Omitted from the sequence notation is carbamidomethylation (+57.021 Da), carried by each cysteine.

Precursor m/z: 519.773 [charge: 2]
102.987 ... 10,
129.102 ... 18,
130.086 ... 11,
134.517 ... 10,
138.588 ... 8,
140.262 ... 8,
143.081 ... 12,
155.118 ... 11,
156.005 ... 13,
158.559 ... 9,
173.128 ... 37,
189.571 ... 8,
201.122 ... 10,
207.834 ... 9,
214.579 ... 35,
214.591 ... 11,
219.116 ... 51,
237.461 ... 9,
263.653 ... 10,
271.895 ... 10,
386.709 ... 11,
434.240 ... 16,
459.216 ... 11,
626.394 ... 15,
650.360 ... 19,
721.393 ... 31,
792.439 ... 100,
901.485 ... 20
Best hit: M(ox)VAAAK(ac)YAR
Probability correct: 0.90
Also possible: n/a
PTMs: oxidation on M1 and acetylation on K6
Monoisotopic mass: 1037.5328 Da
Share of listed intensity explained: 38%
Bond coverage: 3 of 8
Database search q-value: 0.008
Source protein: ATP synthase F(1) complex subunit gamma, mitochondrial (Atp5f1c, Q91VR2)
Precursor neutral mass: 1037.531 Da
Labelled peaks:
m/z 219.116: a_2
m/z 650.360: y_5
m/z 721.393: y_6
m/z 792.439: y_7

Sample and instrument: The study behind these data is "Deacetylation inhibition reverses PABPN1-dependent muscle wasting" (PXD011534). organism=Mus musculus. Sample conditions: genotype: PABPN1 knockdown (shRNA); extract: acetyl-lysine peptide enrichment. Proteins were subjected to digestion with trypsin. Instrument used: Q Exactive.